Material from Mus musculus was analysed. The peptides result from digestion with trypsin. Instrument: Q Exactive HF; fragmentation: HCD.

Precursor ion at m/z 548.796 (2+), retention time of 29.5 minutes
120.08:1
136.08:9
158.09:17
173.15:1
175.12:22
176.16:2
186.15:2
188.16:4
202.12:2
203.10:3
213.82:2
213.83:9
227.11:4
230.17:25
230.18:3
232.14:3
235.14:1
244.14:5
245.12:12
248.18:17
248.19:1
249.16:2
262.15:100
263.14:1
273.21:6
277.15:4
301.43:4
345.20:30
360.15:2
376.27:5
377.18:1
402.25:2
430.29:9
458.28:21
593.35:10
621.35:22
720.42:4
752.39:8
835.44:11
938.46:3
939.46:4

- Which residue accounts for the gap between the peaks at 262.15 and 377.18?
  Peak-to-peak difference 115.03; matches aspartate (D), residue mass 115.03.

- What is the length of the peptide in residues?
  7 residues long.

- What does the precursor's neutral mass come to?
  1095.577 Da. Working: subtract the proton mass 1.00728 from the m/z, then multiply by 2.

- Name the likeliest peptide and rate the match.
  [TMT6plex]-DLYVDSR
P(correct): 99%
Other candidates: n/a

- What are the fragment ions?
  y1 +R = 175.12; y2 +S = 262.15; y3 +D = 377.18; y6 +LYV = 752.39; b1 +[TMT6plex]-D = 345.20; b2 +L = 458.28; b3 +Y = 621.35; b4 +V = 720.42; b5 +D = 835.44; y1-NH3 = 158.09; y2-H2O = 244.14; y2-NH3 = 245.12; y3-NH3 = 360.15; a2 = 430.29; a3 = 593.35; int. YV-CO = 235.14; int. LY-CO = 249.16; int. YV = 263.14; int. LY = 277.15; imm. Y = 136.08; whole tag = 230.17